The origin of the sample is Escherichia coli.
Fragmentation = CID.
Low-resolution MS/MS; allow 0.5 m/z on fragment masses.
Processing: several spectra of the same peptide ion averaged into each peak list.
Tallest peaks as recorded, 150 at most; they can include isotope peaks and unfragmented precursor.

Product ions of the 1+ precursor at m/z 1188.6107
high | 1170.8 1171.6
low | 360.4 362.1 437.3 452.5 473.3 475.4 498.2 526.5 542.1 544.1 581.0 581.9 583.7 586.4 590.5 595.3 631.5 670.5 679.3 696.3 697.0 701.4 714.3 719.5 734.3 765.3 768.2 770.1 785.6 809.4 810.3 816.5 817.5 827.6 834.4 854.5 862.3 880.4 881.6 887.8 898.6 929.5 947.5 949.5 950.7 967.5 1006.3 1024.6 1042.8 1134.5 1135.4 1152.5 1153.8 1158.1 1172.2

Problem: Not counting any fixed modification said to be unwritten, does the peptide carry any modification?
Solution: None to report.

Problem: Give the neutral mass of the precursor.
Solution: 1187.603 Da, found by subtracting 1.00728 from the m/z and multiplying the difference by 1.

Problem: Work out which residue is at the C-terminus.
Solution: K, lysine.

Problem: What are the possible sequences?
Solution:
  QIIDEDLASGK | 99%

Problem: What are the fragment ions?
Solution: 475.4 [y5], 719.5 [y7], 1170.8 [p-H2O], 1171.6 [p-NH3]

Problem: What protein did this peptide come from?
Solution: Glutamine--tRNA ligase (glnS, P00962), residues 14 to 24.